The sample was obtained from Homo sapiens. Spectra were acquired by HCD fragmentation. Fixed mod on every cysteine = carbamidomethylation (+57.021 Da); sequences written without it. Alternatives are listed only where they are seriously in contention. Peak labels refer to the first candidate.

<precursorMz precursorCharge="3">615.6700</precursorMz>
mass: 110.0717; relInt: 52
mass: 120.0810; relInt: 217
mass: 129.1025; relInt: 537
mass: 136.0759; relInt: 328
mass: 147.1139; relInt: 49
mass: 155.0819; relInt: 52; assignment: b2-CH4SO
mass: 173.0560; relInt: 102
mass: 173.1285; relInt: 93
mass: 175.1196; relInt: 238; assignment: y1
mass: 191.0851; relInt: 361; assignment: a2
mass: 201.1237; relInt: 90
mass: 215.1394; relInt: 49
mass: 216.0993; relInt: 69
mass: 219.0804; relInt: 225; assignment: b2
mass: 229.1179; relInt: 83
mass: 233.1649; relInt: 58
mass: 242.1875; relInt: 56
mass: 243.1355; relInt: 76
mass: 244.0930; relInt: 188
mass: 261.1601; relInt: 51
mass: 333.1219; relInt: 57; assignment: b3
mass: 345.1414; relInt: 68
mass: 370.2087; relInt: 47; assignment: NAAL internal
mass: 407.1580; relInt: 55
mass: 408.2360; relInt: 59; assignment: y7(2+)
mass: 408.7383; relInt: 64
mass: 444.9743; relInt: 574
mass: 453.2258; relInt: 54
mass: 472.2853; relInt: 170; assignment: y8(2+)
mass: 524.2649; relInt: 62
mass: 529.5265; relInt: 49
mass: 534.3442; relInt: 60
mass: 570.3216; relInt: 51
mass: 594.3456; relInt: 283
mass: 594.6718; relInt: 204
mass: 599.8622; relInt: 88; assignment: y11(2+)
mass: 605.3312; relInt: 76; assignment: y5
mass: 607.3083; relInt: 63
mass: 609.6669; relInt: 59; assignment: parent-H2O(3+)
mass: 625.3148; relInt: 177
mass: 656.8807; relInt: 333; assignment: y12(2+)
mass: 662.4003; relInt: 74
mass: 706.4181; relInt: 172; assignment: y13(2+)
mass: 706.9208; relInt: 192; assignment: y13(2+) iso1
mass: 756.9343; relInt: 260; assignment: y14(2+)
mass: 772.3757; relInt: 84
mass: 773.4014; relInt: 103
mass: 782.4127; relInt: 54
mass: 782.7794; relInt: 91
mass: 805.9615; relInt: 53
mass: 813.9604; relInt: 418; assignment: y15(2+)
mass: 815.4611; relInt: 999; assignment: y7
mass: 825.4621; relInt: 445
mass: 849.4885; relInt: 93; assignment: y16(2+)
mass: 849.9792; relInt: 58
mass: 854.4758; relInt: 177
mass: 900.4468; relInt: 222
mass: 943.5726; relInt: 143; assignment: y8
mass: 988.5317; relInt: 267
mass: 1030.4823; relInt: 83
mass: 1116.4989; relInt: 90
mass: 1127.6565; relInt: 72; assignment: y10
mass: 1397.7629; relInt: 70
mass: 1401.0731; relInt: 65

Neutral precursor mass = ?
Neutral mass: 1843.988 Da; formula: (m/z − 1.00728) × 3.

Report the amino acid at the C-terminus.
Arginine, written R.

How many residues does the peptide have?
The peptide is 17 residues long.

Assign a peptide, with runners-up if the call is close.
M[+15.9949]ANTVNAALKPLETLSR - 99%

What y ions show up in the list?
y1, y5, y7, y8, y10, y11, y12, y13, y14, y15 and y16.